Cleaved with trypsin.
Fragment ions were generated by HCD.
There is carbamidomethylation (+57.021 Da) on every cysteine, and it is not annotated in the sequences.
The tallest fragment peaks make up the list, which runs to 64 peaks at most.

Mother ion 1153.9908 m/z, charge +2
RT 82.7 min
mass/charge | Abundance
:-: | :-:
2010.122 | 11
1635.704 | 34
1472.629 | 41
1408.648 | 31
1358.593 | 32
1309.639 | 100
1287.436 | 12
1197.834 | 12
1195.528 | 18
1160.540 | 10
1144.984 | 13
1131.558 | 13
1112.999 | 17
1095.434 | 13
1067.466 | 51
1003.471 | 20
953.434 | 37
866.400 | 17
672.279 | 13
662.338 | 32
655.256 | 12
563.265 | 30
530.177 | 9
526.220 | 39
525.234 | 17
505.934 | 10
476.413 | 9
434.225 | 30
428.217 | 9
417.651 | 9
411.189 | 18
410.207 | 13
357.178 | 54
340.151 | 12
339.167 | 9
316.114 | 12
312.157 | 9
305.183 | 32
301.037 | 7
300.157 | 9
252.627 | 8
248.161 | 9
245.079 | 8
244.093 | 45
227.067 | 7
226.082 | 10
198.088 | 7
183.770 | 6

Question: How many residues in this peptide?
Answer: Residues: 20.

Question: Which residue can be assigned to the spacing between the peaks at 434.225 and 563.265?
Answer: Here the gap is 129.040, a match for glutamate (E) with its residue mass of 129.043.

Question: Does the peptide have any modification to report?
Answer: Yes, the following: oxidation on M14.

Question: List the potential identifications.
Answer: QDIADEYNYQNSGM[+15.9949]VEEGTK
Estimated confidence: very high
Competing matches: none found

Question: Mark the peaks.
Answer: b3 (357.178); y10 (1067.466); b2 (244.093); y13 (1472.629); b5-NH3 (526.220); y9 (953.434); y14 (1635.704); y12 (1358.593); y3 (305.183); y6 (662.338); y5 (563.265); y4 (434.225); y10-CH4SO (1003.471); b4-NH3 (411.189); y11 (1195.528); b5-H2O (525.234); y8 (866.400); precursor-H2O++ (1144.984); b4-H2O (410.207); b9-NH3 (1095.434); b6 (672.279); b3-NH3 (340.151); ADE internal (316.114); b6-NH3 (655.256); b2-H2O (226.082); y2 (248.161); b3-H2O (339.167); b4 (428.217); DIA internal (300.157); DE internal (245.079); b2-NH3 (227.067)

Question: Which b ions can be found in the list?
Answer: b2, b3, b4 and b6.